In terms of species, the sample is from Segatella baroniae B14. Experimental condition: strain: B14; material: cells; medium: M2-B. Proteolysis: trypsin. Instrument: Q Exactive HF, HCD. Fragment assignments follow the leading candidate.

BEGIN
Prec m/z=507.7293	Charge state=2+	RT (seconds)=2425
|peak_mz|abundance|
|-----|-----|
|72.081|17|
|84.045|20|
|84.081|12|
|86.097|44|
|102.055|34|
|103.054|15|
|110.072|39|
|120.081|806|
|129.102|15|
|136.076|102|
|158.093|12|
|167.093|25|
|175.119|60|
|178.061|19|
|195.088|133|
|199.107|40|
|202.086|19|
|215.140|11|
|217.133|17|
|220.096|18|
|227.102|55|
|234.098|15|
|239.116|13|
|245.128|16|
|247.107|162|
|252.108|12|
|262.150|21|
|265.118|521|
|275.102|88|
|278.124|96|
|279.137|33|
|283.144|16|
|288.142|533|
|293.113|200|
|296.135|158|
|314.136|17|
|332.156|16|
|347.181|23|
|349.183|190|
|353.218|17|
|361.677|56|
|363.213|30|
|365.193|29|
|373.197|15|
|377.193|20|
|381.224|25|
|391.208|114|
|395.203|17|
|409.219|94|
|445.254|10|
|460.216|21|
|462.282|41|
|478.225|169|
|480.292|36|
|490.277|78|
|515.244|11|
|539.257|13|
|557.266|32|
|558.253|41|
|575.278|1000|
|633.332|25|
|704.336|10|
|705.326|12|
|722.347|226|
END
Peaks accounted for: 175.12 y1 | 262.15 y2 | 349.18 y3 | 478.23 y4 | 575.28 y5 | 288.14 y5++ | 722.35 y6 | 361.68 y6++ | 293.11 b2 | 158.09 y1-NH3 | 332.16 y3-NH3 | 460.22 y4-H2O | 557.27 y5-H2O | 558.25 y5-NH3 | 279.14 y5-H2O++ | 704.34 y6-H2O | 705.33 y6-NH3 | 275.10 b2-H2O | 102.06 a1 | 265.12 a2 | 199.11 internal-PE-CO | 217.13 internal-FP-CO | 227.10 internal-PE | 245.13 internal-FP | 314.14 internal-PES | 84.05 Imm-E-H2O | 120.08 Imm-F | 136.08 Imm-Y
First choice: EYFPESSR
Conf.: 99%
Modifications: none; Share of listed intensity explained: 75%; Cleavages seen: 6 of 7; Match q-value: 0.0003; Protein match: Endopeptidase PepO (pepO, D8DUH8); Position in protein: 361-368; Species: Segatella baroniae; Order not fixed by the main ion series: E1-Y2